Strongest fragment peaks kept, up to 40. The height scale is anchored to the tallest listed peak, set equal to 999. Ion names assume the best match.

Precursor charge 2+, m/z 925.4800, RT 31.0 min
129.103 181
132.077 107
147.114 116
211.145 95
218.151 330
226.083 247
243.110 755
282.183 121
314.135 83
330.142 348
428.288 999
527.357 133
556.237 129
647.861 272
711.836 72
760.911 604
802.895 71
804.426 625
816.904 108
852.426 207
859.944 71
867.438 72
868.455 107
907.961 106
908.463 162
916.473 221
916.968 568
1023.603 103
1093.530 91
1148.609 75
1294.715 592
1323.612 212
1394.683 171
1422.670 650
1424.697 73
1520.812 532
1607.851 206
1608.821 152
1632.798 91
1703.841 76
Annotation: 147.114: y1, 218.151: y2, 428.288: y4, 527.357: y5, 1023.603: y10, 1294.715: y13, 647.861: y13++, 1520.812: y15, 760.911: y15++, 1607.851: y16, 804.426: y16++, 868.455: y17++, 243.110: b2, 330.142: b3, 556.237: b5, 1422.670: b14, 711.836: b14++, 1632.798: b16, 816.904: b16++, 1703.841: b17, 852.426: b17++, 129.103: y1-H2O, 859.944: y17-NH3++, 226.083: b2-NH3, 916.473: prec-H2O++, 916.968: prec-NH3++, 211.145: int PL, 282.183: int PLA, 314.135: int SPE
Likeliest peptide: NQSPEPSSGPRGEVPLAK, 0.99
Modifications: none
Formula: C78H128N24O28
Precursor mass error: +6.7 ppm
Matched intensity: 87%
Cleavages seen: 9 of 17
Protein's organism: Homo sapiens

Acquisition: The sample derives from Homo sapiens. Digestion protease: trypsin. Fragmentation used: HCD.